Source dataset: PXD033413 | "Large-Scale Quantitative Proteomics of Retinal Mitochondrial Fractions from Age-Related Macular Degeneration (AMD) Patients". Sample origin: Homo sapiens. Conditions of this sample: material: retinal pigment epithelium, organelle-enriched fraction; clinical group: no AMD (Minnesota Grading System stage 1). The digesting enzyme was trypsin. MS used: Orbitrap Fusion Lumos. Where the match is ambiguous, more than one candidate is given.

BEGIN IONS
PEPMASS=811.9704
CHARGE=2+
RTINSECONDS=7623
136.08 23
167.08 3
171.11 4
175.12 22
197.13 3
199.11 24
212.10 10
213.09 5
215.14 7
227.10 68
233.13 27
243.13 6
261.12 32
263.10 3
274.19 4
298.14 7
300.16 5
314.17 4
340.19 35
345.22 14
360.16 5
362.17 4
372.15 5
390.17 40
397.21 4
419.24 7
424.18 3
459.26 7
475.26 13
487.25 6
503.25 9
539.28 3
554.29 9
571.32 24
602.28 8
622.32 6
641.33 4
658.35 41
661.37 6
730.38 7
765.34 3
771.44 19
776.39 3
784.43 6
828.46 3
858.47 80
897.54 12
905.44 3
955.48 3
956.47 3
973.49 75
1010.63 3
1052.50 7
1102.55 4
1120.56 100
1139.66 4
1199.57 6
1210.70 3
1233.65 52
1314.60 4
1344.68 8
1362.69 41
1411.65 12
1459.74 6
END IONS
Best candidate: VAELAELPVDNLVIK
Match confidence: 90%
Other possibilities: -
Mods: none | Formula: C74H127N17O23 | Calculated monoisotopic mass: 1621.9291 Da | Intensity explained: 3% | Backbone bonds with an ion: 6 of 14 | Species: Homo sapiens | Observed mass: 1621.926 Da
Fragment annotation:
897.54 y8
300.16 b3
171.11 b2
1139.66 y10
1210.70 y11
1010.63 y9